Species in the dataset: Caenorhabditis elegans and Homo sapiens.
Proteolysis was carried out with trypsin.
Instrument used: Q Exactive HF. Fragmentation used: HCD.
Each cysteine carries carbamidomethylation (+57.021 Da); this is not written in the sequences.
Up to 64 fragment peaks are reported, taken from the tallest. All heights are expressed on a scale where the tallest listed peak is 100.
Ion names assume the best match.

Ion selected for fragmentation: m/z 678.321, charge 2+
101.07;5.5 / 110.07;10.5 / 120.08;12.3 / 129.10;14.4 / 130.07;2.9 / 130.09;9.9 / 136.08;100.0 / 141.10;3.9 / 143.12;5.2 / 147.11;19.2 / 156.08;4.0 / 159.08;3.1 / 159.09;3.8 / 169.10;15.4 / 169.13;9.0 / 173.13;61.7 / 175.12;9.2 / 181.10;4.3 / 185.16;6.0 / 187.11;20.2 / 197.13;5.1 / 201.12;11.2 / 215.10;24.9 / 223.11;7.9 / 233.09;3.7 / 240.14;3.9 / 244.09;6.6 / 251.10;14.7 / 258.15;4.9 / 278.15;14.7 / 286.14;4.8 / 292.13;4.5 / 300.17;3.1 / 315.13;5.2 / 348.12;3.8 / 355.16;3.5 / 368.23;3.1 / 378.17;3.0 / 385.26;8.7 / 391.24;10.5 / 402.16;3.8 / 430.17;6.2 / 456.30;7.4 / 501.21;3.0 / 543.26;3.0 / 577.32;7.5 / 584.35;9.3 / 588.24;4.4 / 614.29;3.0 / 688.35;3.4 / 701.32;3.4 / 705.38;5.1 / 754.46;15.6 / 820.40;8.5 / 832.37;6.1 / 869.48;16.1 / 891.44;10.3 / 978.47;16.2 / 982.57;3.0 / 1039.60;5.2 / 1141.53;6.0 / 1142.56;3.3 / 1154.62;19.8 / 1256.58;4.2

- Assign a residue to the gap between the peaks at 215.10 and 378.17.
  The residue mass of tyrosine (Y) is 163.06, which matches the gap of 163.07.

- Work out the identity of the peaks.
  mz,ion
136.08,Imm-Y
215.10,b2
187.11,a2
147.11,y1
978.47,y8
251.10,int. YS
278.15,y2
129.10,y1-H2O
391.24,y3
891.44,y7
130.09,y1-NH3
820.40,y6
223.11,int. YS-CO
577.32,y4
244.09,int. DQ
430.17,int. DQW
1141.53,y9
101.07,Imm-Q
315.13,int. ADQ
705.38,y5
402.16,int. SADQ
159.09,Imm-W
233.09,int. YS-H2O
688.35,y5-NH3
159.08,int. SA
300.17,int. WL
378.17,b3
501.21,int. ADQW
543.26,int. DQWL

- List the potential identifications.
  #1 VDYSADQWLMK [99%]